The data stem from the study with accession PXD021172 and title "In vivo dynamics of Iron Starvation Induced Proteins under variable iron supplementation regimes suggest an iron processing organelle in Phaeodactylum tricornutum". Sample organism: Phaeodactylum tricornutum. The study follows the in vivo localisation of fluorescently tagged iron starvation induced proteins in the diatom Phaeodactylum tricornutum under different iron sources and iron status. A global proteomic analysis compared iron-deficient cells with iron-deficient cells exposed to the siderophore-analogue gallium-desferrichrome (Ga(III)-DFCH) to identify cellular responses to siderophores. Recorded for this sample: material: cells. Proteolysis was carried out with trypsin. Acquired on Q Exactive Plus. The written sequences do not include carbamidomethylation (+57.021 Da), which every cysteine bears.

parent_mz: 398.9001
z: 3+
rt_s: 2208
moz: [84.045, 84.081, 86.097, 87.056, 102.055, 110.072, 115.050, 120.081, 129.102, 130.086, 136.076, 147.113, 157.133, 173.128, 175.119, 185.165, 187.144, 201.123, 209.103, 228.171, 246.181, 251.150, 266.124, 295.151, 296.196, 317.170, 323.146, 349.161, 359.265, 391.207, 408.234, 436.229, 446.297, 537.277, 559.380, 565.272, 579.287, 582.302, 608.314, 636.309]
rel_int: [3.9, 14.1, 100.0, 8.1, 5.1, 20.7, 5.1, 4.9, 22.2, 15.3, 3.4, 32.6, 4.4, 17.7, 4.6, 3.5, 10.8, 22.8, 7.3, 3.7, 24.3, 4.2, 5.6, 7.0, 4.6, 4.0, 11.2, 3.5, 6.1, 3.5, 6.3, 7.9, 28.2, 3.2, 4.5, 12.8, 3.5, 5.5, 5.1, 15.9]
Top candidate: GGAHLEALSLVK 99%
Mods: none
Formula: C53H91N15O16
Monoisotopic mass: 1193.6768 Da
Explained intensity: 88%
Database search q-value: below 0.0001
Precursor neutral mass: 1193.678 Da
What each peak is:
84.045: imm E-H2O
84.081: imm K-NH3
86.097: imm L/I
87.056: a2
102.055: imm E
110.072: imm H
115.050: b2
129.102: y1-H2O
130.086: y1-NH3
147.113: y1
173.128: internal LS-CO
201.123: internal LS
209.103: internal AH
228.171: y2-H2O
246.181: y2
251.150: internal HL
266.124: internal GAH
295.151: a4
323.146: b4
359.265: y3
408.234: a5
436.229: b5
446.297: y4
537.277: a6
559.380: y5
565.272: b6
608.314: a7
636.309: b7